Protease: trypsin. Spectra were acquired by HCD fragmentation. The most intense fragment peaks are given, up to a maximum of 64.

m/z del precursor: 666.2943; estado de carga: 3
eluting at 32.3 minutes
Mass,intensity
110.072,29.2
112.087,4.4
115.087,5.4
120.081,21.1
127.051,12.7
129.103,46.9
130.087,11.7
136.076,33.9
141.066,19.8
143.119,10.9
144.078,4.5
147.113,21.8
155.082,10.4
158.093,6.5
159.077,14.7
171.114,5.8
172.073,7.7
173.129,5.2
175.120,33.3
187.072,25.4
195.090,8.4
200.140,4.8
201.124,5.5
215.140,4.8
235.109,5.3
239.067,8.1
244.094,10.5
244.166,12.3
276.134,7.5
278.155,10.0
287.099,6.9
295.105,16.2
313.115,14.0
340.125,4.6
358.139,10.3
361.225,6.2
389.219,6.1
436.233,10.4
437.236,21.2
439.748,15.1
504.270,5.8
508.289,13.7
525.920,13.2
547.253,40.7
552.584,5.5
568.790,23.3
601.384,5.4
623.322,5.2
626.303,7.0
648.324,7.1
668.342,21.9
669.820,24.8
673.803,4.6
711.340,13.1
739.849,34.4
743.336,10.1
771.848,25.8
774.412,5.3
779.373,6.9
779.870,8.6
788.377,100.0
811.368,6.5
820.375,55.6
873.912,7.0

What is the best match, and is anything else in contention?
1) ADGNPGM[+15.9949]SDEEVRDFVSR, 0.99

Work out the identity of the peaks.
y1 175.120
y3 361.225
y4 508.289
y5 623.322
y7^2 439.748
y8^2 504.270
y9^2 568.790
y10^2 626.303
y11^2 669.820
y12^2 743.336
y13^2 771.848
y14^2 820.375
b2 187.072
b3 244.094
b4 358.139
y1-NH3 158.093
y12-CH4SO^2 711.340
y13-CH4SO^2 739.849
y14-CH4SO^2 788.377
y14-H2O^2 811.368
b4-H2O 340.125
a2 159.077
internal-DGN 287.099
immonium R-NH3 112.087
immonium F 120.081

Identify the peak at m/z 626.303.
The identity of the m/z 626.303 peak is y10^2: the last 10 residues (DEEVRDFVSR), charge 2+.

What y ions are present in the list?
y1, y3, y4, y5, y7, y8, y9, y10, y11, y12, y13 and y14.

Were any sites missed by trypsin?
The enzyme failed to cut after R13, giving a count of 1.

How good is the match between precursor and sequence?
The error is +0.9 ppm relative to the theoretical m/z of 666.2937.